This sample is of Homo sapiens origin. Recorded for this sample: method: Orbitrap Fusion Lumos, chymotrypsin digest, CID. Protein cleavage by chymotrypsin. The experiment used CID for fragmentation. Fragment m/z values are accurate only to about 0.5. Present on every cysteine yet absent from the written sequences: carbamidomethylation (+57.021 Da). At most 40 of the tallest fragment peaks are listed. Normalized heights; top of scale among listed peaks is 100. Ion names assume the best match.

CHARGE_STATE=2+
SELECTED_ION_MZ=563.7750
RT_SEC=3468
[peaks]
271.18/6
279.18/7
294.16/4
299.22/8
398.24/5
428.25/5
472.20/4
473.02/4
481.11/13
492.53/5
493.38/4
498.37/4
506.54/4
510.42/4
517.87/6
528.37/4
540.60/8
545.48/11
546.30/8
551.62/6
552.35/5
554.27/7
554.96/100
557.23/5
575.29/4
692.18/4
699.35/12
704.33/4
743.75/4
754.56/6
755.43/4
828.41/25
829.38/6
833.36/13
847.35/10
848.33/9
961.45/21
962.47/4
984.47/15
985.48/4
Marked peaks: 271.18 = a(4); 294.16 = y(2); 299.22 = b(4); 428.25 = b(5); 481.11 = b(9)^2; 528.37 = y(9)^2; 552.35 = y(4); 554.96 = prec-18^2; 557.23 = b(6)-18; 575.29 = b(6); 699.35 = y(5); 704.33 = b(7); 828.41 = y(6); 829.38 = y(6) M+1; 833.36 = b(8); 961.45 = b(9); 962.47 = b(9) M+1; 984.47 = y(8); 985.48 = y(8) M+1
Likeliest peptide: AAGVEFEEKF, very strong, 99%
Formula: C52H75N11O17 | Calculated mass: 1125.5342 Da | Cleavages seen: 8 of 9 | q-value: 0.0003 | Order not fixed by the main ion series: G3-V4